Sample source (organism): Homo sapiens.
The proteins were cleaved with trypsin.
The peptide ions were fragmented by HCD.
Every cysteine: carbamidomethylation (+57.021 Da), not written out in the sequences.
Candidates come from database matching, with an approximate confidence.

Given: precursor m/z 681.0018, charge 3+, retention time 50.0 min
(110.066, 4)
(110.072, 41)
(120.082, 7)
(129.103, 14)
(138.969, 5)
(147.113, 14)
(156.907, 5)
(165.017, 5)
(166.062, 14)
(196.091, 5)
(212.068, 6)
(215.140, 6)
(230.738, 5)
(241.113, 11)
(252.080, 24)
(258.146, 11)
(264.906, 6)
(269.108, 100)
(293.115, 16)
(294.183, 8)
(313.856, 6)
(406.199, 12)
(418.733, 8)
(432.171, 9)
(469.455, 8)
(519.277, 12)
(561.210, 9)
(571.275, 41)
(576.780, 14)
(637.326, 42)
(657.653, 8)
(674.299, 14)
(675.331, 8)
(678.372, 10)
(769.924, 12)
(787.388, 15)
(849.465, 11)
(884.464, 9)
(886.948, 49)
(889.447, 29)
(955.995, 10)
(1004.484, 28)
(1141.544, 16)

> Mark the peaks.
147.113: y1 | 889.447: y7 | 1004.484: y8 | 1141.544: y9 | 571.275: y9++ | 886.948: y14++ | 637.326: y15+++ | 269.108: b2 | 432.171: b3 | 561.210: b4 | 674.299: b5 | 787.388: b6 | 576.780: b9++ | 129.103: y1-H2O | 258.146: y2-H2O | 241.113: a2 | 675.331: parent-NH3+++ | 293.115: YE internal | 406.199: YEI internal | 110.072: Imm-H

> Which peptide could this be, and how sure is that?
1) MHYEILIHDLQ[+0.9840]EEIEK [99%]